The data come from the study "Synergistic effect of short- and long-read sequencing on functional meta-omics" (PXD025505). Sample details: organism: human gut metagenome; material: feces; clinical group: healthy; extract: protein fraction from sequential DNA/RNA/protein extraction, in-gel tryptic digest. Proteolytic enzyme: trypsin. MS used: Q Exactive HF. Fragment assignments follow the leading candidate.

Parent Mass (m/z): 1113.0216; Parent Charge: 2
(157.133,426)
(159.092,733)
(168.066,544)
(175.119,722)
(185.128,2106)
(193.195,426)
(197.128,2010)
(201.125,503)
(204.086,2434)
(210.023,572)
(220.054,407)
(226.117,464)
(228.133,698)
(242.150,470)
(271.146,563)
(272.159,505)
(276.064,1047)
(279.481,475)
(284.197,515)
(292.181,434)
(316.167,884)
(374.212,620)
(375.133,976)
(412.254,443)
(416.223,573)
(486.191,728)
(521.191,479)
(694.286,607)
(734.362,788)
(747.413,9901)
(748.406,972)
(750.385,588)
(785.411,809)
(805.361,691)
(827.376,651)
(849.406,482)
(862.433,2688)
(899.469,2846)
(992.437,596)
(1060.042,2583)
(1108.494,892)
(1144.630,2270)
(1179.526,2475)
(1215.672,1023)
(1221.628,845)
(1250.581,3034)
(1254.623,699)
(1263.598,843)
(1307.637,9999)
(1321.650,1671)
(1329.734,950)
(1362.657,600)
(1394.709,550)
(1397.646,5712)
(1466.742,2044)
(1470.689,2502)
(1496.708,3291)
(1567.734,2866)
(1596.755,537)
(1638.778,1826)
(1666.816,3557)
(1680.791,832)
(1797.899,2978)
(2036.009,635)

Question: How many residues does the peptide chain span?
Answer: The peptide has 21 residues.

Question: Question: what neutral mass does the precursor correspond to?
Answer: From (m/z − 1.00728) × 2 we get 2224.029 Da.

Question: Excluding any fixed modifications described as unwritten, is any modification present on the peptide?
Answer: None.

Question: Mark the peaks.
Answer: 175.119 -> y(1)+ +R, 374.212 -> y(3)+ +QA, 747.413 -> y(6)+ +PYL, 862.433 -> y(7)+ +D, 1108.494 -> y(9)+ +MD, 1179.526 -> y(10)+ +A, 1250.581 -> y(11)+ +A, 1397.646 -> y(12)+ +F, 1496.708 -> y(13)+ +V, 1567.734 -> y(14)+ +A, 1638.778 -> y(15)+ +A, 242.150 -> int. AAV

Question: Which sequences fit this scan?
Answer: TAGDNQAAVFAAMDDPYLQAR [confident]

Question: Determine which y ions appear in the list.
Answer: y1, y3, y6, y7, y9, y10, y11, y12, y13, y14 and y15.

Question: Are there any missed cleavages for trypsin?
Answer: The peptide contains none.

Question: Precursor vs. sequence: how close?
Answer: That is an error of +3.0 ppm, since the calculated m/z is 1113.0182.

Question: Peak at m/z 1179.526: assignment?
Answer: m/z 1179.526 corresponds to y(10)+, i.e. the last 10 residues (AMDDPYLQAR), charge 1+.